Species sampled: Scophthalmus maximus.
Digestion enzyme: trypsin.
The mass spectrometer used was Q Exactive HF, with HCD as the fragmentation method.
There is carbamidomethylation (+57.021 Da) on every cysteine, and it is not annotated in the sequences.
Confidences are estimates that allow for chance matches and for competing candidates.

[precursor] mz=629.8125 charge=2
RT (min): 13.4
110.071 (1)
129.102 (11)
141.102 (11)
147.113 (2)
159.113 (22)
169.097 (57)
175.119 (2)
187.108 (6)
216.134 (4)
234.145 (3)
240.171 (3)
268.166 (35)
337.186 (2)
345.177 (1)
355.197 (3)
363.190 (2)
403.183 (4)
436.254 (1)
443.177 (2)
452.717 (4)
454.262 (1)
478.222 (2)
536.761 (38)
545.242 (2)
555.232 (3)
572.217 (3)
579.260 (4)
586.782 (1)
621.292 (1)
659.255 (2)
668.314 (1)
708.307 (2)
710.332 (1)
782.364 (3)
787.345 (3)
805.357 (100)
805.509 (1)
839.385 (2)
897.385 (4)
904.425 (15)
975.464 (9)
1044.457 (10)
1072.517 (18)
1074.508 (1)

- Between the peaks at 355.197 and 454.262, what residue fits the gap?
  gap=99.065; residue=valine (V); residue mass=99.068

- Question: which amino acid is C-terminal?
  Lysine (K).

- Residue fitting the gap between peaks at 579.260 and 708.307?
  Measured gap 129.047 versus residue mass 129.043: a match to glutamate (E).

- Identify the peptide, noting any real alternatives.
  SVPAVPETDESK
Probability correct: 0.99

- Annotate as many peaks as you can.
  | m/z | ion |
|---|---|
| 129.10 | y1-18 |
| 147.11 | y1 |
| 159.11 | a2 |
| 169.10 | b2-18 |
| 187.11 | b2 |
| 216.13 | y2-18 |
| 234.15 | y2 |
| 268.17 | VPA internal |
| 337.19 | b4-18 |
| 345.18 | y3-18 |
| 355.20 | b4 |
| 363.19 | y3 |
| 403.18 | y7^2+ |
| 436.25 | b5-18 |
| 443.18 | PETD internal |
| 452.72 | y8^2+ |
| 454.26 | b5 |
| 536.76 | y10^2+ |
| 572.22 | PETDE internal |
| 579.26 | y5 |
| 659.26 | PETDES internal |
| 708.31 | y6 |
| 787.35 | y7-18 |
| 805.36 | y7 |
| 904.43 | y8 |
| 975.46 | y9 |
| 1072.52 | y10 |

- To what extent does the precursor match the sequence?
  Calculation gives m/z 629.8117, hence an error of +1.3 ppm.

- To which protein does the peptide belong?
  alpha-glucosidase (si, A0A8D3C296), residues 1040 to 1051 (shared; other genes: 1).

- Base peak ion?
  m/z 805.357 corresponds to y7, i.e. the last 7 residues (PETDESK), charge 1+.